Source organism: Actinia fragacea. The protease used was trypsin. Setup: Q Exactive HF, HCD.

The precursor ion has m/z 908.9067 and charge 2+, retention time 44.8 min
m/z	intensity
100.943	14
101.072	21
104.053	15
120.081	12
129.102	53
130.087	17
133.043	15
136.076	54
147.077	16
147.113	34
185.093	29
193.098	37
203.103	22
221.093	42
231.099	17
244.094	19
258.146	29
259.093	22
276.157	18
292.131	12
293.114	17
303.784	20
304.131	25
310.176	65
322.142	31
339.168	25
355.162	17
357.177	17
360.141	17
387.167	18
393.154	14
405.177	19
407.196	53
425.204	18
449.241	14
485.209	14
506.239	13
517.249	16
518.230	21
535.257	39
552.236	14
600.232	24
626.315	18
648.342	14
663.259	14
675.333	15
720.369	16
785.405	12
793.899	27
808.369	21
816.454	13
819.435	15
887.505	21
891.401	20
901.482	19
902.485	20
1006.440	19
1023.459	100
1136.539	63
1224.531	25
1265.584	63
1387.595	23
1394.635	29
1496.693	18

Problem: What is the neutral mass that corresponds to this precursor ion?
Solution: First m/z − 1.00728, then × 2: 1815.799 Da.

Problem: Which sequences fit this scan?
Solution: GYTTEELNTC[Carbamidomethyl]IQMEK - 99%

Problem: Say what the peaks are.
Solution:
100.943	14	none
101.072	21	imm. Q
104.053	15	imm. M
120.081	12	none
129.102	53	y1-H2O
130.087	17	y1-NH3
133.043	15	imm. C(cam)
136.076	54	imm. Y
147.077	16	none
147.113	34	y1
185.093	29	int. TT-H2O
193.098	37	a2
203.103	22	int. TT
221.093	42	b2
231.099	17	int. TE
244.094	19	none
258.146	29	y2-H2O
259.093	22	int. EE
276.157	18	y2
292.131	12	none
293.114	17	none
303.784	20	none
304.131	25	b3-H2O
310.176	65	none
322.142	31	b3
339.168	25	int. ELN-H2O
355.162	17	none
357.177	17	int. ELN
360.141	17	int. TEE
387.167	18	none
393.154	14	none
405.177	19	b4-H2O
407.196	53	y3
425.204	18	none
449.241	14	none
485.209	14	none
506.239	13	none
517.249	16	y4-H2O
518.230	21	y4-NH3
535.257	39	y4
552.236	14	b5
600.232	24	none
626.315	18	none
648.342	14	y5
663.259	14	b6-H2O
675.333	15	none
720.369	16	none
785.405	12	none
793.899	27	none
808.369	21	y6
816.454	13	none
819.435	15	none
887.505	21	none
891.401	20	none
901.482	19	none
902.485	20	none
1006.440	19	y8-NH3
1023.459	100	y8
1136.539	63	y9
1224.531	25	none
1265.584	63	y10
1387.595	23	none
1394.635	29	y11
1496.693	18	none

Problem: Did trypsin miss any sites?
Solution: No missed sites.

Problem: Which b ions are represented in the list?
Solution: b2, b3 and b5.

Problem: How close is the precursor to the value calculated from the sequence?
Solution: The theoretical value, m/z 908.9082, yields a relative error of -1.7 ppm.

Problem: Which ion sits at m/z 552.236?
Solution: For m/z 552.236, the assignment is b5: the first 5 residues (GYTTE), charge 1+.